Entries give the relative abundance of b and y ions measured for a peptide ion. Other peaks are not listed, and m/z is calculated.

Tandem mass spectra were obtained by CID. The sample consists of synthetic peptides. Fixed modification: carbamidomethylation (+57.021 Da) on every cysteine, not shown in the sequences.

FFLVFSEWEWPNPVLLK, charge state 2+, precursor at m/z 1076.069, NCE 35
373.281   10 y3, 408.228   10 b3, 472.349   2 y4, 507.297   2 b4, 548.313   4 y9++, 569.402   14 y5
641.353   4 y10++, 654.365   6 b5, 683.445   43 y6, 705.874   10 y11++, 741.397   10 b6, 749.390   4 y12++
780.498   100 y7, 870.440   29 b7, 872.459   12 y14++, 966.577   86 y8, 1056.519   16 b8, 1095.620   33 y9
1185.562   35 b9, 1281.699   41 y10, 1371.641   57 b10, 1410.742   16 y11, 1468.694   2 b11, 1497.774   12 y12
1582.737   16 b12, 1644.842   14 y13, 1778.858   12 b14, 1891.942   8 b15

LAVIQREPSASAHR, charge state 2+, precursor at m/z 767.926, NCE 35
284.197   48 b3, 312.178   5 y2, 363.188   5 y7++, 383.215   7 y3, 397.281   18 b4, 454.272   9 b8++
470.247   16 y4, 497.788   23 b9++, 505.760   39 y9++, 525.340   23 b5, 541.284   34 y5, 569.789   32 y10++
612.341   7 b12++, 626.331   91 y11++, 628.316   7 y6, 675.865   68 y12++, 680.870   32 b13++, 681.441   25 b6
711.384   100 y13++, 725.369   77 y7, 854.411   11 y8, 907.536   5 b8, 994.568   55 b9, 1010.513   20 y9
1138.571   16 y10, 1223.674   2 b12, 1251.655   7 y11, 1360.733   93 b13

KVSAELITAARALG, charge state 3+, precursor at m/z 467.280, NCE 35
189.123   5 y2, 228.171   3 b2, 260.160   1 y3, 279.672   5 y6++, 314.687   1 b6++, 330.195   40 y7++
371.229   23 b7++, 386.240   8 b4, 416.262   14 y4, 421.753   25 b8++, 443.279   8 y9++, 457.271   32 b9++
487.299   45 y5, 492.790   6 b10++, 515.282   4 b5, 558.336   21 y6, 570.840   16 b11++, 586.835   3 y12++
606.359   100 b12++, 628.366   23 b6, 636.370   3 y13++, 659.383   32 y7, 662.901   27 b13++, 741.451   26 b7
842.498   4 b8

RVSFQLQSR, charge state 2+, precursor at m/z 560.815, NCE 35
175.119   26 y1, 245.642   23 b4++, 256.177   7 b2, 262.151   11 y2, 309.672   4 b5++, 316.180   2 y5++
343.209   10 b3, 366.214   6 b6++, 389.714   2 y6++, 390.210   11 y3, 430.243   5 b7++, 433.230   2 y7++
473.759   12 b8++, 482.764   5 y8++, 490.277   32 b4, 503.294   23 y4, 618.336   68 b5, 631.352   20 y5
731.420   73 b6, 778.421   21 y6, 859.478   89 b7, 865.453   78 y7, 946.510   63 b8, 964.521   100 y8

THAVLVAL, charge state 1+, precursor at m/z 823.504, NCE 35
239.114   1 b2, 310.151   5 b3, 409.219   10 b4, 522.303   29 b5, 585.397   2 y6, 621.372   100 b6
692.409   91 b7

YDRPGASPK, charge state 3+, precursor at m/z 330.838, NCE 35
147.113   9 y1, 218.103   2 b3++, 244.166   3 y2, 279.098   11 b2, 295.140   2 b5++, 331.198   1 y3
356.709   39 y7++, 374.175   3 b7++, 402.235   2 y4, 414.222   100 y8++, 422.701   3 b8++, 435.199   2 b3
459.256   2 y5

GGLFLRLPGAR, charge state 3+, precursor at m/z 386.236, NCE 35
200.619   12 y4++, 228.134   13 b3, 257.161   1 y5++, 303.178   4 y3, 322.698   6 b6++, 335.211   14 y6++
375.203   9 b4, 379.240   4 b7++, 391.753   31 y7++, 400.230   28 y4, 427.766   4 b8++, 465.288   100 y8++
488.287   5 b5, 513.314   4 y5, 521.830   12 y9++, 644.388   9 b6, 757.472   4 b7

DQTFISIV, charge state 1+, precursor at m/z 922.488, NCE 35
431.286   4 y4, 492.209   7 b4, 578.355   4 y5, 605.293   30 b5, 679.403   4 y6, 692.325   25 b6
805.409   100 b7, 807.461   2 y7

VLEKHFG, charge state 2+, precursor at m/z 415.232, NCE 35
213.160   29 b2, 223.108   29 y2, 309.156   3 y5++, 342.202   5 b3, 360.167   18 y3, 365.698   47 y6++
377.716   24 b6++, 470.297   3 b4, 488.262   17 y4, 607.356   12 b5, 617.304   100 y5, 730.388   18 y6

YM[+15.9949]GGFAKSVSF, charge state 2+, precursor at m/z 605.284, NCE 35
253.118   49 y2, 284.160   2 y5++, 311.106   31 b2, 352.187   2 y3, 368.127   6 b3, 425.149   11 b4
429.694   3 b8++, 439.219   5 y4, 450.235   5 y9++, 479.229   9 b9++, 522.745   85 b10++, 523.752   38 y10++
567.314   17 y5, 572.217   18 b5, 638.351   23 y6, 643.254   15 b6, 771.349   11 b7, 785.419   14 y7
842.441   8 y8, 858.381   12 b8, 899.462   100 y9, 957.450   63 b9, 1044.482   20 b10

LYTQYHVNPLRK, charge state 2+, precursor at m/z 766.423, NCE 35
277.155   7 b2, 303.214   5 y2, 378.202   6 b3, 416.298   2 y3, 432.264   3 y7++, 506.261   6 b4
513.351   64 y4, 558.777   2 b9++, 577.825   6 y9++, 627.394   76 y5, 628.349   88 y10++, 669.324   9 b5
693.370   100 b11++, 709.881   13 y11++, 726.462   43 y6, 806.383   26 b6, 863.521   65 y7, 905.452   52 b7
1019.495   49 b8, 1026.584   41 y8, 1116.547   3 b9, 1154.643   9 y9, 1229.631   7 b10, 1255.691   12 y10
1385.732   1 b11